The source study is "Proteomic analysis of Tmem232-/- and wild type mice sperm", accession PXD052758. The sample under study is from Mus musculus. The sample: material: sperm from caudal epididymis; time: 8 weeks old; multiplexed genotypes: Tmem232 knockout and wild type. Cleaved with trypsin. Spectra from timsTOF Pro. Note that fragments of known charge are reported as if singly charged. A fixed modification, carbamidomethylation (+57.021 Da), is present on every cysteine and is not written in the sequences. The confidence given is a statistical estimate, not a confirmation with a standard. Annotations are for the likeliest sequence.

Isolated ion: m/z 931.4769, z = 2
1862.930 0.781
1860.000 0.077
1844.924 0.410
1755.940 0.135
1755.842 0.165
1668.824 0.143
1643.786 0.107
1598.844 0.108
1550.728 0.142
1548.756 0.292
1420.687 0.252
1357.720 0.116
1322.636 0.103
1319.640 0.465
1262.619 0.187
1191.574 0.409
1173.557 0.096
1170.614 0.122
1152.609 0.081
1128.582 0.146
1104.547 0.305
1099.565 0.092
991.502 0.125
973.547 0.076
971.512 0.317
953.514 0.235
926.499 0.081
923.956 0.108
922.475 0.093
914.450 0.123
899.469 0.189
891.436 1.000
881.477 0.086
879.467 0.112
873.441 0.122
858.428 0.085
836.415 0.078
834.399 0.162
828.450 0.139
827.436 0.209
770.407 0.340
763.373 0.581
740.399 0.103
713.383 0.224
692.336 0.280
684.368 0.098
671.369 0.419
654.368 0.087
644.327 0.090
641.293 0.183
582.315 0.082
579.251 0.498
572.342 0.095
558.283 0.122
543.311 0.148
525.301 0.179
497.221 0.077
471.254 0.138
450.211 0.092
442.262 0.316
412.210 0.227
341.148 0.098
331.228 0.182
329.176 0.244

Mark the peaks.
450.211: y3
579.251: y4
692.336: y5
763.373: y6
834.399: y7
891.436: y8
1104.547: y10
1191.574: y11
1262.619: y12
1319.640: y13
1420.687: y14
1548.756: y15
442.262: b4
543.311: b5
671.369: b7
971.512: b10
1099.565: b12
1170.614: b13
770.407: y7-CH4SO
827.436: y8-CH4SO
873.441: y8-H2O
926.499: y9-CH4SO
1173.557: y11-H2O
1643.786: y16-H2O
525.301: b5-H2O
582.315: b6-H2O
740.399: b8-H2O
953.514: b10-H2O
1152.609: b13-H2O
899.469: parent-CH4SO^2
922.475: parent-H2O^2

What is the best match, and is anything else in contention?
LSLQTGASNVGAAIEQM[Oxidation]R (near certain, 99%)

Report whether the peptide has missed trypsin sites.
Missed sites: 0.

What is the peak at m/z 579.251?
m/z 579.251 is due to y4, that is, the last 4 residues (EQMR), charge 1+.